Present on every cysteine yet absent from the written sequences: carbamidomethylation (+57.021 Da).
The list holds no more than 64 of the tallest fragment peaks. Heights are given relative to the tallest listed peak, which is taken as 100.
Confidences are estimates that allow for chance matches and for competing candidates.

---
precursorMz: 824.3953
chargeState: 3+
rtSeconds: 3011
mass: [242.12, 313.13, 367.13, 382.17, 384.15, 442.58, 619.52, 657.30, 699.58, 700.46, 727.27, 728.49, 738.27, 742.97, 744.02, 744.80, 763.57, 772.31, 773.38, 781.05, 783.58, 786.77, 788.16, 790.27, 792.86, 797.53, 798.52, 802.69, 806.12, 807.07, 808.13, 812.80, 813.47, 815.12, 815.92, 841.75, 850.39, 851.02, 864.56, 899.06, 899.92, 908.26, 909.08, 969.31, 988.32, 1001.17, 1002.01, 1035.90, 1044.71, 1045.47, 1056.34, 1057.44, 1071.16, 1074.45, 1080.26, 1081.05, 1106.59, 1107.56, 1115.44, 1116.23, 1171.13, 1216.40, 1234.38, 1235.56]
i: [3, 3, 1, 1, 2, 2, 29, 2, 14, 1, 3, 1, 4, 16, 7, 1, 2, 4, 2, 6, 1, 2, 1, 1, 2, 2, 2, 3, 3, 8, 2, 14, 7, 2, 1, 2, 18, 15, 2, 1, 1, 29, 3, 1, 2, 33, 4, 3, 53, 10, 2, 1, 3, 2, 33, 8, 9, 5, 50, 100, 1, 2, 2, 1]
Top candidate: LQAASWDSQSCPQERPAGEVVR
Reliability: 0.99
Modified residues: only the fixed ones; Elemental formula: C103H163N33O36S; Theoretical neutral mass: 2470.1659 Da; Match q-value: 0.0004; Source protein: Modulator of VRAC current 1 (Mlc1, D4ABB2); Measured neutral mass: 2470.164 Da
Matched peaks: 727.27 -> y7, 442.58 -> y8 2+, 619.52 -> y11 2+, 699.58 -> y12 2+, 742.97 -> y13 2+, 807.07 -> y14 2+, 850.39 -> y15 2+, 908.26 -> y16 2+, 1001.17 -> y17 2+, 1044.71 -> y18 2+, 1080.26 -> y19 2+, 1115.44 -> y20 2+, 242.12 -> b2, 313.13 -> b3, 772.31 -> b7, 1071.16 -> y19-H2O 2+, 1106.59 -> y20-H2O 2+, 773.38 -> b7 iso1

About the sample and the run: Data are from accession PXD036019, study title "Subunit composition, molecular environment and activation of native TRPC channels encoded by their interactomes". Species listed for the study: Mus musculus and Rattus norvegicus. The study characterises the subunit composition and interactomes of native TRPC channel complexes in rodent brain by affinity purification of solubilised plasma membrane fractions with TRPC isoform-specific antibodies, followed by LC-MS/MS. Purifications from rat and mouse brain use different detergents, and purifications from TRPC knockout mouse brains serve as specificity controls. Experimental condition: material: brain plasma membrane-enriched fraction; extract: solubilised in ComplexioLyte CL-91. Proteolysis: trypsin. Which fragmentation method? CID. Fragment masses are of low resolution, good to about 0.5 m/z.